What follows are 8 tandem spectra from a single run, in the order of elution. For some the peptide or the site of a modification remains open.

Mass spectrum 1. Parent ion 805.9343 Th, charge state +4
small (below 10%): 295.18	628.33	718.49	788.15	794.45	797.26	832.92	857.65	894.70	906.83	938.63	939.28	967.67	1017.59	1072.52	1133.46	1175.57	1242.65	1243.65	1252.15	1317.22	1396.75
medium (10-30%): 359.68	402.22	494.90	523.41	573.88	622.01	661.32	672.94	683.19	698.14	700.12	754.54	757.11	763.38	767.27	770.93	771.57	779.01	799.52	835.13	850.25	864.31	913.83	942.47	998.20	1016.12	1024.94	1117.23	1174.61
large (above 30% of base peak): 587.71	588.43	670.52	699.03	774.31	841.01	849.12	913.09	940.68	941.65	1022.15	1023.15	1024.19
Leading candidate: [+229.1629]-GDTGAK[+229.1629]GEP[+15.9949]GPVGVQGPP[+15.9949]GPAGEEGK[+229.1629]R, fair, 70% or other, speculative, 30%
Peak identities:
y3 2+	295.18
y4	718.49
y4 2+	359.68
y8	1072.52
y10	1242.65
y10 2+	622.01
y11 2+	670.52
y12	1396.75
y12 2+	699.03
y13 2+	763.38
y15 2+	841.01
y17 2+	939.28
y18 2+	967.67
y19 2+	1024.19
y19 3+	683.19
y21 2+	1117.23
y22 3+	864.31
y25 3+	940.68
b2	402.22
b6 2+	494.90
b7 2+	523.41
b8	1174.61
b8 2+	587.71
b10 2+	672.94
b12 2+	770.93
b13 2+	799.52
b14 2+	849.12
b15 2+	913.09
b16 2+	941.65
b23 2+	1252.15
a7	1017.59
b8 iso1	1175.57

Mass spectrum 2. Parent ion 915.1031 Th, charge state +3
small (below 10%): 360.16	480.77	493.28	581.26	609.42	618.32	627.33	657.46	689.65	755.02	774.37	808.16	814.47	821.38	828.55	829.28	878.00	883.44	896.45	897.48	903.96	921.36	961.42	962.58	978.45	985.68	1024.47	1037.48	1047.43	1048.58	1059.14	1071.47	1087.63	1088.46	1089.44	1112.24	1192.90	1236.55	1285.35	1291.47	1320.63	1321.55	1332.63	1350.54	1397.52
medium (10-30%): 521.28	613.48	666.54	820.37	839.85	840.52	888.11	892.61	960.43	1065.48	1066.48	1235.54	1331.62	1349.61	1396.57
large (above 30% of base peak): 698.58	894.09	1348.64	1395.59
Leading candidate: [+229.1629]-SGFP[+15.9949]GETGSP[+15.9949]GIP[+15.9949]GHQGEM[+15.9949]GPLGQR, fair, 70% or other, speculative, 30%
Peak identities:
y3	360.16
y6	627.33
y7	774.37
y9	960.43
y10	1088.46
y11 2+	613.48
y13	1395.59
y13 2+	698.58
y14 2+	755.02
y16 2+	839.85
y19 2+	962.58
b3	521.28
b6	820.37
b8	978.45
b9	1065.48
b11	1235.54
b12	1348.64
b15 2+	828.55
b16 2+	892.61
b19 2+	1059.14
b20 2+	1087.63
y10-NH3	1071.47
b9-H2O	1047.43
a3	493.28
a9	1037.48
b6 iso1	821.38
y9 iso1	961.42
b9-H2O iso1	1048.58
b9 iso1	1066.48
y10 iso1	1089.44
b11 iso1	1236.55
b12 iso1	1349.61
y13 iso1	1396.57

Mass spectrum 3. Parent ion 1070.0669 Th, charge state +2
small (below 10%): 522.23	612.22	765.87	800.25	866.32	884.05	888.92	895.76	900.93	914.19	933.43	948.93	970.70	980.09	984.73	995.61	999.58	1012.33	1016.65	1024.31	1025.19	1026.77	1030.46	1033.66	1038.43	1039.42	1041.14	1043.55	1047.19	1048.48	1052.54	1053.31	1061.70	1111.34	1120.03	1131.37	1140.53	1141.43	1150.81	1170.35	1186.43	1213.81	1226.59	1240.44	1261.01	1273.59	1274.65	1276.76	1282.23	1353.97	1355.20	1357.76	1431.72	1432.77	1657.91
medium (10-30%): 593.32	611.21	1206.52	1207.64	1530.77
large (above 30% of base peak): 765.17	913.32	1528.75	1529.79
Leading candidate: ATAAPAGAPPQPQDLEFTK[+229.1629], good, 90%
Calculated mass: 2138.1211 Da
Precursor mass error: -0.9 ppm
Peak identities:
y5	866.32
y8	1206.52
y10	1431.72
y11	1528.75
y11 2+	765.17
y15 2+	913.32
b8	611.21
b11	933.43
b12	1030.46
b14	1273.59
b7-H2O	522.23
b8-H2O	593.32
b13-H2O	1140.53
b13-NH3	1141.43
b8 iso1	612.22
b14 iso1	1274.65

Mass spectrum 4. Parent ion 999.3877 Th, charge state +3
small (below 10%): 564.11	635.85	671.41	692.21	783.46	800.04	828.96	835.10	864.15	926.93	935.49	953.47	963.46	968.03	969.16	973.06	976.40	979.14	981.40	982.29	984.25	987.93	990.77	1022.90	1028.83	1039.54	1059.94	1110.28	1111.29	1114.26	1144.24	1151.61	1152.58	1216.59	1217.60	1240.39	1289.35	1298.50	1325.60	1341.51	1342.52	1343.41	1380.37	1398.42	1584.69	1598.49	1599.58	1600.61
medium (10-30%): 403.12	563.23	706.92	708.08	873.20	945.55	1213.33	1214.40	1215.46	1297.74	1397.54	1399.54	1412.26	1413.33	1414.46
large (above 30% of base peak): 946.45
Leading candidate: [+229.1629]-MDAC[+57.0215]C[+57.0215]C[+57.0215]SVGAAWGTEEC[+57.0215]EEC[+57.0215]PMR via the M+1 peak, good, 85% or other, speculative, 15%
Calculated mass: 2994.1406 Da
Peak identities:
y3	403.12
y4	563.23
y5	692.21
y7	981.40
y8	1110.28
y11	1397.54
b7	1114.26
b8	1213.33
b10	1341.51
b11 2+	706.92
b12	1598.49
b12 2+	800.04
b18 2+	1152.58
y4 iso1	564.11
y7 iso1	982.29
b10 iso1	1342.52
y11 iso1	1398.42
b12 iso1	1599.58

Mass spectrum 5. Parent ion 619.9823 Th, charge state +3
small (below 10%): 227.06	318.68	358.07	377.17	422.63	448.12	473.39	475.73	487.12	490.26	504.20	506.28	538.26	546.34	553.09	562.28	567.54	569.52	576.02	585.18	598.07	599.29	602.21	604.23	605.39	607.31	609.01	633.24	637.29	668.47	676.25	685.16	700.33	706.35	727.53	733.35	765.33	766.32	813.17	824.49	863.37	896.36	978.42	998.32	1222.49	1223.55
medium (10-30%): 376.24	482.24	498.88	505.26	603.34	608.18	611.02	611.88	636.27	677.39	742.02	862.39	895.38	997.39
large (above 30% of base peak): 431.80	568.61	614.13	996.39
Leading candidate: [+229.1629]-PFEYETPEMEK[+229.1629], firm, 99%
Calculated mass: 1856.9272 Da
Precursor mass error: -1.1 ppm
Peak identities:
y1	376.24
y2	505.26
y3	636.27
y3 2+	318.68
y4	765.33
y5	862.39
y5 2+	431.80
y6 2+	482.24
b3	603.34
b5	895.38
b5 2+	448.12
b6	996.39
b6 2+	498.88
b8	1222.49
b9 2+	677.39
b10 2+	742.02
b6-H2O	978.42
precursor-H2O 3+	614.13
y1 iso1	377.17
y2 iso1	506.28
b3 iso1	604.23
y3 iso1	637.29
y5 iso1	863.37
b5 iso1	896.36
b6 iso1	997.39
b8 iso1	1223.55

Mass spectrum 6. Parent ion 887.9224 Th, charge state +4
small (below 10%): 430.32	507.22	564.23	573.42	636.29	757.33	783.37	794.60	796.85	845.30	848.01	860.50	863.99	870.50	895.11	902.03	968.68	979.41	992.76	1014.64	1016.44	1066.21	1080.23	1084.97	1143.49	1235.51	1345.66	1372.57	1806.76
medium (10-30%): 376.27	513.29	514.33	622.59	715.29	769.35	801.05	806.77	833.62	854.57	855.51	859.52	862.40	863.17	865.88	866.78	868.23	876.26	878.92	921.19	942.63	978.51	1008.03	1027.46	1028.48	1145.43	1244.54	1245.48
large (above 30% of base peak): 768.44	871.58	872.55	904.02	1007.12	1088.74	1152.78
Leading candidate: [+229.1629]-SPVDESGDEVQYGDVPVENGM[+15.9949]APFFEMK[+229.1629] via the M+1 peak, fair, 75% or [+229.1629]-SPVDESGDEVQYGDVP[+15.9949]VENGMAPFFEMK[+229.1629] via the M+1 peak, speculative, 20%
The site of the modification is ambiguous.
Peak identities for the first candidate:
y1	376.27
y2	507.22
y3	636.29
y4	783.37
y6	1027.46
y6 2+	514.33
y13 2+	871.58
y14 2+	921.19
y15 2+	978.51
y16 2+	1007.12
y17 2+	1088.74
y18 2+	1152.78
b3	513.29
b5	757.33
b8	1016.44
b9	1145.43
b9 2+	573.42
b10	1244.54
b11	1372.57
b12 2+	768.44
b13 2+	796.85
b14 2+	854.57
b15	1806.76
b15 2+	904.02
b14-H2O 2+	845.30
b15-H2O 2+	895.11

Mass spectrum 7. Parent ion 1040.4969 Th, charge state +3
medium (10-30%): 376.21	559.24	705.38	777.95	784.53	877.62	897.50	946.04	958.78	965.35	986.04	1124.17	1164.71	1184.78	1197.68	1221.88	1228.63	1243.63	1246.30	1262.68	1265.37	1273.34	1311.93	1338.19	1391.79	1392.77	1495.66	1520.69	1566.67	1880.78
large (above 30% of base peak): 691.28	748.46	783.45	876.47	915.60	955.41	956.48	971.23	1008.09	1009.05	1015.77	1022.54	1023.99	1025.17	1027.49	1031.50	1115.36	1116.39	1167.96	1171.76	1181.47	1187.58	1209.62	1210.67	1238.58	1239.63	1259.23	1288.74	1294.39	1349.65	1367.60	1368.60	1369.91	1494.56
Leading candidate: [+229.1629]-SEQEEYEAEGIAWEPVQYFN[+0.9840]NK[+229.1629], tentative, 45% or [+229.1629]-SEQEEYEAEGIAWEPVQYFNN[+0.9840]K[+229.1629], speculative, 35% or other, speculative, 20%
The site of the modification is ambiguous.
Peak identities for the first candidate:
y1	376.21
y5	915.60
y10 2+	777.95
y19 2+	1273.34
b11	1494.56
b12 2+	783.45
b13 2+	876.47
b14	1880.78
b18 2+	1184.78
y5-H2O	897.50
b11 iso1	1495.66

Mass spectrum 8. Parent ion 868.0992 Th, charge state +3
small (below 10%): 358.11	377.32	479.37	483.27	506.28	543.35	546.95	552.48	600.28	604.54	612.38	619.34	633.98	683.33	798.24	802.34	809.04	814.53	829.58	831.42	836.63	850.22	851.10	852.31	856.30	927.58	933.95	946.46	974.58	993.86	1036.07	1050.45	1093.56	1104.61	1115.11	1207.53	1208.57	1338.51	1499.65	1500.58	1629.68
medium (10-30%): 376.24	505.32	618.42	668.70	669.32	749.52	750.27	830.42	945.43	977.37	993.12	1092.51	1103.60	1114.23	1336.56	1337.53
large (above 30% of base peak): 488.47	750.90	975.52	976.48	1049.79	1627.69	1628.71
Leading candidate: [+229.1629]-GPVEAFDFDEYQPEMLEK[+229.1629], firm, 99%
Calculated mass: 2601.2715 Da
Precursor mass error: +1.7 ppm
Peak identities:
y1	376.24
y2	505.32
y3	618.42
y4	749.52
y6	975.52
y6 2+	488.47
y7	1103.60
y7 2+	552.48
y8 2+	633.98
y11 2+	829.58
b3	483.27
b4	612.38
b5	683.33
b6	830.42
b7	945.43
b8	1092.51
b9	1207.53
b9 2+	604.54
b10	1336.56
b10 2+	668.70
b11	1499.65
b11 2+	750.27
b12	1627.69
b12 2+	814.53
b14 2+	927.58
b15 2+	993.12
b16 2+	1049.79
b17 2+	1114.23
y3-H2O	600.28
y1 iso1	377.32
y2 iso1	506.28
y3 iso1	619.34
b6 iso1	831.42
b7 iso1	946.46
y6 iso1	976.48
b8 iso1	1093.56
y7 iso1	1104.61
b9 iso1	1208.57
b10 iso1	1337.53
b11 iso1	1500.58
b12 iso1	1628.71

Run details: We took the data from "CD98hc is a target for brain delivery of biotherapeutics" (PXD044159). Sample source (organism): Homo sapiens. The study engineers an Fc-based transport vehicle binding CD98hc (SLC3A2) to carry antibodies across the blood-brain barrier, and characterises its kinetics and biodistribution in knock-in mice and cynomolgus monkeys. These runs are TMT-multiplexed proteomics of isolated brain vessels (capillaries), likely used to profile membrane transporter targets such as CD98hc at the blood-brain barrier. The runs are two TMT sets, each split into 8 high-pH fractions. The sample was digested using trypsin. The fragmentation method was CID, and the measurements were made on Orbitrap Fusion. Low-resolution MS/MS; allow 0.5 m/z on fragment masses.